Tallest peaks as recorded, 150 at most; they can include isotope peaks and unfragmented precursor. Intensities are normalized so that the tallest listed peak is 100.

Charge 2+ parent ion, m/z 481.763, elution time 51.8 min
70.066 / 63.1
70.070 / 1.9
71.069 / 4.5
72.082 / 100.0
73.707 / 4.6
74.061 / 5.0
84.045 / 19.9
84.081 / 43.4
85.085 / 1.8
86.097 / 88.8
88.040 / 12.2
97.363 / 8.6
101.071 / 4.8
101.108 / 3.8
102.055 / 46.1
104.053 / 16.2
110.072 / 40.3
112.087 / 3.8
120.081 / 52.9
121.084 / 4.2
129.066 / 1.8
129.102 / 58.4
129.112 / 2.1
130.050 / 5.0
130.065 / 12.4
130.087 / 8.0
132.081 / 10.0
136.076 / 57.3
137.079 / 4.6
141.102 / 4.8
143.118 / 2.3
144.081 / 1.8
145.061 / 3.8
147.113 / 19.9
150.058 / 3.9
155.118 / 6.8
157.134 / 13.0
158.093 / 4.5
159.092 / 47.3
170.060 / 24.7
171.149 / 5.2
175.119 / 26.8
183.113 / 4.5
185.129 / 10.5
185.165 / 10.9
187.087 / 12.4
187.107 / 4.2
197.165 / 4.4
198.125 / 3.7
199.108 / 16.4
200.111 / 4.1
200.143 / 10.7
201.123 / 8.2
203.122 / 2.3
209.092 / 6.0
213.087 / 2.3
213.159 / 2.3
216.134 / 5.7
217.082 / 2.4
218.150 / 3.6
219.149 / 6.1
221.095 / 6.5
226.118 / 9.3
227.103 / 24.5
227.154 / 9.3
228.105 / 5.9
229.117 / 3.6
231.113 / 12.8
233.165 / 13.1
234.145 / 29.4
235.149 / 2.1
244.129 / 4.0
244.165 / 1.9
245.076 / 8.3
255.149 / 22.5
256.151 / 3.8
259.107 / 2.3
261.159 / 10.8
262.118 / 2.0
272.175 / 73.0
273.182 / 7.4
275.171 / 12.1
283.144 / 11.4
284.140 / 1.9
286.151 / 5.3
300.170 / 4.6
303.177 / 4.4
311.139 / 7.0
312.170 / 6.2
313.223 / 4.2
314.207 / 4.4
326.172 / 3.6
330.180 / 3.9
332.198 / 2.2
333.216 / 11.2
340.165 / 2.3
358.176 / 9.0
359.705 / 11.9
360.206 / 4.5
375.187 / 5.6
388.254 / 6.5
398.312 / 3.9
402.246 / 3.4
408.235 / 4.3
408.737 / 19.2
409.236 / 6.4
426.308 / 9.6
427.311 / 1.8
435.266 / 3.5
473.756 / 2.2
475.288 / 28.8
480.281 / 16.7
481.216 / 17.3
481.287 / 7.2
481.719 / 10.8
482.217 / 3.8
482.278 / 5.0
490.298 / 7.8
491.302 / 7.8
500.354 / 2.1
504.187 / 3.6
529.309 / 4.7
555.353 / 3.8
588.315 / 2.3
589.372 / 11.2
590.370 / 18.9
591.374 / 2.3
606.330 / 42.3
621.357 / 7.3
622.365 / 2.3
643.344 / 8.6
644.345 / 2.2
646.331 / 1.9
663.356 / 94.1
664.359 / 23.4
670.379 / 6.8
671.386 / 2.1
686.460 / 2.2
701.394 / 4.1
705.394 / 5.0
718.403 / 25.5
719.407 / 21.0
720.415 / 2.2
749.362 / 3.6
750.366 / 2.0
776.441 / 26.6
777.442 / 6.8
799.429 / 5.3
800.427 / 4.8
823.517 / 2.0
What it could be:
- WIGGFVQR (99%)
Modifications: none | Calculated monoisotopic mass: 961.5134 Da | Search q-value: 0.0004 | Species: Paracoccus denitrificans | Neutral mass: 961.511 Da
Fragment ions: 72.082 imm(V); 663.356 y6; 86.097 imm(L/I); 272.175 a2; 120.081 imm(F); 159.092 imm(W); 606.330 y5; 175.119 y1; 776.441 y7; 664.359 y6+i; 84.045 imm(Q-17); 273.182 a2+i; 777.442 y7+i; 286.151 y2-17; 101.071 imm(Q); 300.170 b2; 158.093 y1-17; 303.177 y2; 121.084 imm(F)+i; 112.087 imm(R-17); 402.246 y3; 129.112 imm(R); 262.118 int(GGF); 646.331 y6-17

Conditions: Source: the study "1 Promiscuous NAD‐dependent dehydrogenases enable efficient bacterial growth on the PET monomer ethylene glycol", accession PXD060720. In terms of species, the sample is from Paracoccus denitrificans SD1. Recorded for this sample: material: cells. Enzymatic digestion was performed using trypsin. Mass spectrometer Orbitrap Exploris 480, fragmentation HCD.